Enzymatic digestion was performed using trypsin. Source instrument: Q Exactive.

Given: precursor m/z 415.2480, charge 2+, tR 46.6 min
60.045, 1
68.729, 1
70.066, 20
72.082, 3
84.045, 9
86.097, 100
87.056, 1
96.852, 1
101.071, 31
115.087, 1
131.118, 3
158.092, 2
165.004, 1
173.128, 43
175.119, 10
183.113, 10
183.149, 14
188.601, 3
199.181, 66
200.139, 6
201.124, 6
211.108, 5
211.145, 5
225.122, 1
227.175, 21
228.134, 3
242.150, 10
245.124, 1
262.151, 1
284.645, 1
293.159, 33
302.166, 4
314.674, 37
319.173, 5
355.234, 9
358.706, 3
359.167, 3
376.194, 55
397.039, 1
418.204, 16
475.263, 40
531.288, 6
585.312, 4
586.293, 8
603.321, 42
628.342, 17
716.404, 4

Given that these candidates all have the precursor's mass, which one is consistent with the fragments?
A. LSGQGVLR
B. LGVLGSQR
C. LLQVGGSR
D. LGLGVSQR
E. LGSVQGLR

C, LLQVGGSR.

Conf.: 99%
Peak assignments:
60.045  Imm-S
72.082  Imm-V
84.045  Imm-Q-NH3
86.097  Imm-L/I
101.071  Imm-Q
158.092  y1-NH3
175.119  y1
188.601  y4++
199.181  a2
200.139  int(QV-CO)
227.175  b2
228.134  int(QV)
242.150  int(LQ)
245.124  y2-NH3
262.151  y2
293.159  y6-H2O++
302.166  y6++
319.173  y3
355.234  b3
358.706  y7++
359.167  y4-NH3
376.194  y4
475.263  y5
585.312  y6-H2O
586.293  y6-NH3
603.321  y6
716.404  y7